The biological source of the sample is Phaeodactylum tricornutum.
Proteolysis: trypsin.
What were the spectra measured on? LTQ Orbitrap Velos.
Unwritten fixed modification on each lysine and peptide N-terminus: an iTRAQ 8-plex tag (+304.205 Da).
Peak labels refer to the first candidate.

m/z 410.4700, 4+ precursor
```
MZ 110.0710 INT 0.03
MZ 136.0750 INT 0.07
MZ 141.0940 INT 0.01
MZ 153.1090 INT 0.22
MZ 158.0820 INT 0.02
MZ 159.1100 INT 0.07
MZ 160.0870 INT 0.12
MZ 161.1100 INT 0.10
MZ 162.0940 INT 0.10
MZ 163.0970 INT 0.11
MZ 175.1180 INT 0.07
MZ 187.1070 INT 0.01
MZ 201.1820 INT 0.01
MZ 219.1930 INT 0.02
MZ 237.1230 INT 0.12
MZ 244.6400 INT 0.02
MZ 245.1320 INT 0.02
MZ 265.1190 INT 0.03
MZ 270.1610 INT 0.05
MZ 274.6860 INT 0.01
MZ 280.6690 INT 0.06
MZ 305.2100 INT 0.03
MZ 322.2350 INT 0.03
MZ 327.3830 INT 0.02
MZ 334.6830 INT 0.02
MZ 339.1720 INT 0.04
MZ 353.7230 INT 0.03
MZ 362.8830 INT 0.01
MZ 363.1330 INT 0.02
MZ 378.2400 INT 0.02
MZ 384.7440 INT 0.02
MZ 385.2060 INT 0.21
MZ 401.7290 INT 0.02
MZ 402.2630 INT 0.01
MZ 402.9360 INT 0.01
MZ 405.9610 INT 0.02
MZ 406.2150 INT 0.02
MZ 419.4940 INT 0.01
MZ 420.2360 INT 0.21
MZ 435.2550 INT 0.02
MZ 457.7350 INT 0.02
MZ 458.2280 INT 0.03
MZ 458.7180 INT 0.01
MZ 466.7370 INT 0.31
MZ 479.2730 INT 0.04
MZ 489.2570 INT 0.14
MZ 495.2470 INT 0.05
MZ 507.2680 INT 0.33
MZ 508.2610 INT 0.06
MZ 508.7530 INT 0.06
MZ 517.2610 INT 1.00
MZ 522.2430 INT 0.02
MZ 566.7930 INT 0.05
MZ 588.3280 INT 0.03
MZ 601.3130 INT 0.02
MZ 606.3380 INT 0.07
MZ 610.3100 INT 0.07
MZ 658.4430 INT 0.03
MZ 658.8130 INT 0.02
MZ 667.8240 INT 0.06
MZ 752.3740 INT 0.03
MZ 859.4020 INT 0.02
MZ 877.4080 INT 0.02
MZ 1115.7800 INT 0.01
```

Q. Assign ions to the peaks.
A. 175.1180 = y1, 270.1610 = y4++, 334.6830 = y5++, 385.2060 = y6++, 466.7370 = y7++, 517.2610 = y8++, 566.7930 = y9++, 610.3100 = y10++, 420.2360 = b1, 507.2680 = b2, 606.3380 = b3, 752.3740 = y6-NH3, 457.7350 = y7-H2O++, 458.2280 = y7-NH3++, 508.2610 = y8-H2O++, 508.7530 = y8-NH3++, 489.2570 = b2-H2O, 588.3280 = b3-H2O, 479.2730 = a2, 405.9610 = precursor-H2O++++, 406.2150 = precursor-NH3++++, 187.1070 = int. SV, 237.1230 = int. TY-CO, 265.1190 = int. TY, 110.0710 = imm. H, 136.0750 = imm. Y, 305.2100 = whole tag

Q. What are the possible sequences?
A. DSVTYTEHARR
Est. probability: 90%
Alternatives: none close

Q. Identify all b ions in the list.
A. b1, b2 and b3.

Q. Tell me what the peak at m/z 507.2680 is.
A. Identity of m/z 507.2680: b2 - the first 2 residues (DS), charge 1+.

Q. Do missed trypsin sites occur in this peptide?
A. 1 altogether: after R10.